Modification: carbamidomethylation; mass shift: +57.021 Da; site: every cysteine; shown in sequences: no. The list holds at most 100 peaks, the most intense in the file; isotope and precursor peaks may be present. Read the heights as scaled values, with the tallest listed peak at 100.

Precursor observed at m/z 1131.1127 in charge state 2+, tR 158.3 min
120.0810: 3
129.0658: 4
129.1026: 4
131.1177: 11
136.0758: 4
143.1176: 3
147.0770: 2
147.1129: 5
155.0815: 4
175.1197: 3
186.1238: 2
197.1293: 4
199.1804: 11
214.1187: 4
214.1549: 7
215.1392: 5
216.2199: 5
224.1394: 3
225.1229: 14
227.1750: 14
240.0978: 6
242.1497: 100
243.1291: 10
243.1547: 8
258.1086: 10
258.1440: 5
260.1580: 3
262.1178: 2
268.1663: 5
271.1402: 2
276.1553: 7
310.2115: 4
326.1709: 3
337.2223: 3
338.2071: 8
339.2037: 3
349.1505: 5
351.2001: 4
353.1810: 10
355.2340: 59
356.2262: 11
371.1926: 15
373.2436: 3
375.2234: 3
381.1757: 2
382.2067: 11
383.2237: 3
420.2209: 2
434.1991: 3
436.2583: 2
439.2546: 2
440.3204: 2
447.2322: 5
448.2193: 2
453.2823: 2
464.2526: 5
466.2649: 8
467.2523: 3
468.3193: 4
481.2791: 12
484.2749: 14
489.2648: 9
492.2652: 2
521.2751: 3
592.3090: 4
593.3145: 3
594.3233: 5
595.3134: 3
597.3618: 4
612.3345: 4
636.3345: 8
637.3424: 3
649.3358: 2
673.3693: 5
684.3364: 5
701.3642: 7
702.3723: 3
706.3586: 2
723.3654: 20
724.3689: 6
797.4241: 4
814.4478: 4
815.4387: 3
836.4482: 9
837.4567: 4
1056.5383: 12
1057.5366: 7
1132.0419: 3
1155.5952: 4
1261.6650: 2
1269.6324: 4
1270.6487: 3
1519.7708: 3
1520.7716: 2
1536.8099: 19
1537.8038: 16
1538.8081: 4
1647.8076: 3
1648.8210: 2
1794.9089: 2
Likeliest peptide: IQLLEQPGLNVGYISFNVEK, 0.99
PTMs: none | Monoisotopic mass: 2260.2103 Da | Mass error: +0.2 ppm | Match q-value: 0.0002 | Source protein: Dipeptide ABC transporter, substrate-binding protein (dppA, B4EZ87) | Residues: 282-301 | Precursor neutral mass: 2260.211 Da | Cleavage: one end was not made by the enzyme | Order taken from the database: I1-Q2, P7-L9, G12-Y13
Ion assignments:
| m/z | ion |
|---|---|
| 147.1129 | y1 |
| 276.1553 | y2 |
| 375.2234 | y3 |
| 489.2648 | y4 |
| 636.3345 | y5 |
| 723.3654 | y6 |
| 836.4482 | y7 |
| 1056.5383 | y9 |
| 1155.5952 | y10 |
| 1269.6324 | y11 |
| 1536.8099 | y14 |
| 242.1497 | b2 |
| 355.2340 | b3 |
| 468.3193 | b4 |
| 597.3618 | b5 |
| 129.1026 | y1-18 |
| 258.1440 | y2-18 |
| 1519.7708 | y14-17 |
| 224.1394 | b2-18 |
| 225.1229 | b2-17 |
| 337.2223 | b3-18 |
| 338.2071 | b3-17 |
| 214.1549 | a2 |
| 440.3204 | a4 |
| 155.0815 | int. PG |
| 186.1238 | int. NV-28 |
| 199.1804 | int. LL-28 |
| 214.1187 | int. NV |
| 227.1750 | int. LL |
| 240.0978 | int. EQ-18 |
| 258.1086 | int. EQ |
| 262.1178 | int. FN |
| 268.1663 | int. PGL |
| 271.1402 | int. NVG |
| 349.1505 | int. SFN |
| 353.1810 | int. LEQ-18 |
| 371.1926 | int. LEQ |
| 382.2067 | int. PGLN |
| 448.2193 | int. SFNV |
| 481.2791 | int. PGLNV |
| 484.2749 | int. QLLE |
| 120.0810 | imm. F |
| 136.0758 | imm. Y |
| 243.1547 | b2 13C |
| 637.3424 | y5 13C |
| 724.3689 | y6 13C |
| 837.4567 | y7 13C |
| 1057.5366 | y9 13C |
| 1520.7716 | y14-17 13C |
| 1537.8038 | y14 13C |
| 1538.8081 | y14 13C2 |

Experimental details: The study's record names Candida albicans and Proteus mirabilis HI4320. Recorded for this sample: strain: HI4320; medium: KBM cell culture medium; treatment: none (unconditioned medium); time: 5 h. Peptides were generated by digestion with trypsin. Spectrometer: Q Exactive HF.